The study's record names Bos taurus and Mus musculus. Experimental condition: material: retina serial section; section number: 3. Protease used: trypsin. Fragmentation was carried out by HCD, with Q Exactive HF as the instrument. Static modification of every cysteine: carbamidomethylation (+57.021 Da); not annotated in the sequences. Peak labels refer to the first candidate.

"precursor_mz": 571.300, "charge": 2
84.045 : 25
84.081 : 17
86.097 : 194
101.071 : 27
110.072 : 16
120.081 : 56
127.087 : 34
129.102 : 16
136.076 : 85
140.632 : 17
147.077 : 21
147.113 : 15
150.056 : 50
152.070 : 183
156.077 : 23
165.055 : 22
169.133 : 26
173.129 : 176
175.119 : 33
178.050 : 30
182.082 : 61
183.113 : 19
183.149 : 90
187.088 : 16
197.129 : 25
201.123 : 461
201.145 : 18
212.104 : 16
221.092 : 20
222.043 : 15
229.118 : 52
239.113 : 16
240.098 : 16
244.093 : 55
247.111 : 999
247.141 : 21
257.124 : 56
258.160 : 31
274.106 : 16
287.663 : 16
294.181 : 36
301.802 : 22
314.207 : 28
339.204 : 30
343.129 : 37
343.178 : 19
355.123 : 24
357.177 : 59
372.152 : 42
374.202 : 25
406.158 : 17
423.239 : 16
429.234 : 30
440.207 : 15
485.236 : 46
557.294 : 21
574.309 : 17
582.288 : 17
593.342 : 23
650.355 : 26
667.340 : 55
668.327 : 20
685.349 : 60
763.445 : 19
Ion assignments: 150.056 (y(1) +M); 247.111 (y(2) +P); 201.123 (b(2) +TV); 314.207 (b(3) +L); 429.234 (b(4) +D); 557.294 (b(5) +Q); 685.349 (b(6) +Q); 183.113 (b(2)-H2O); 667.340 (b(6)-H2O); 668.327 (b(6)-NH3); 173.129 (a(2)); 229.118 (int. LD); 244.093 (int. DQ); 257.124 (int. QQ); 339.204 (int. QPI); 357.177 (int. LDQ); 372.152 (int. DQQ); 485.236 (int. LDQQ); 84.045 (imm. Q-NH3); 86.097 (imm. L/I); 101.071 (imm. Q)
Best candidate: TVLDQQPIPM
Probability correct: 99%
Calculated mass: 1140.5849 Da; Cleavage: one end was not made by the enzyme; Order not fixed by the main ion series: T1-V2, P7-I8